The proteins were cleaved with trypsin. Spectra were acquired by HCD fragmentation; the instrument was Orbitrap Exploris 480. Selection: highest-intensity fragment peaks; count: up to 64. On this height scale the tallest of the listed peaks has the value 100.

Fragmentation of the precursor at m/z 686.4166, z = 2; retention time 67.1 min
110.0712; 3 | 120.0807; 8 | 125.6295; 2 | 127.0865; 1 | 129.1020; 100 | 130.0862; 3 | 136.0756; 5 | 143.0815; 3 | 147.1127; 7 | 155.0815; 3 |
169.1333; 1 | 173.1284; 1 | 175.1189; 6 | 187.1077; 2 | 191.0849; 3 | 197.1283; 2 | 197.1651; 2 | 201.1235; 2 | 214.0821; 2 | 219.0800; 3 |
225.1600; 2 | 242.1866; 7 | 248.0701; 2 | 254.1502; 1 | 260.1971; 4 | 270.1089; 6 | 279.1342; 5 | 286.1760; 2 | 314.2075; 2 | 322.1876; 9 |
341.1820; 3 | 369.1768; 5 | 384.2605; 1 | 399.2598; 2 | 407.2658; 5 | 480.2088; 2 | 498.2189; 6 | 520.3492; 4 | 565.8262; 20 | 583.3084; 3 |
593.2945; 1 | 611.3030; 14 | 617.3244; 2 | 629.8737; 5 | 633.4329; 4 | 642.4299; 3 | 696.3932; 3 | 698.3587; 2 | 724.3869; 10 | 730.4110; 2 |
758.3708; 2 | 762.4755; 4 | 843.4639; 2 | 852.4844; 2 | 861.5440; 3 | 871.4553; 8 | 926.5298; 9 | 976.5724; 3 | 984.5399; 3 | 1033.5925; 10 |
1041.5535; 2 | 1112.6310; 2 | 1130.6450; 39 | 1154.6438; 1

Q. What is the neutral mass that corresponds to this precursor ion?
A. 1370.819 Da; that is (m/z − 1.00728) times 2.

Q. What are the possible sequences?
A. IKPGDVELIFLK (0.99)

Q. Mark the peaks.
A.
| m/z | ion |
|---|---|
| 120.0807 | immonium F |
| 129.1020 | y(1)-H2O |
| 130.0862 | y(1)-NH3 |
| 147.1127 | y(1) |
| 225.1600 | b(2)-NH3 |
| 242.1866 | b(2) |
| 260.1971 | y(2) |
| 270.1089 | int. PGD |
| 369.1768 | int. PGDV |
| 407.2658 | y(3) |
| 498.2189 | int. PGDVE |
| 520.3492 | y(4) |
| 565.8262 | y(10)++ |
| 611.3030 | int. PGDVEL |
| 629.8737 | y(11)++ |
| 633.4329 | y(5) |
| 762.4755 | y(6) |
| 852.4844 | b(8) |
| 861.5440 | y(7) |
| 976.5724 | y(8) |
| 1033.5925 | y(9) |
| 1112.6310 | b(10) |
| 1130.6450 | y(10) |

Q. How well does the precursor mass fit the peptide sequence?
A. The m/z calculates to 686.4159, so the error is +1.0 ppm.

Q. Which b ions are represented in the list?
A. b2, b8 and b10.

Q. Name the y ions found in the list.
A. y1, y2, y3, y4, y5, y6, y7, y8, y9, y10 and y11.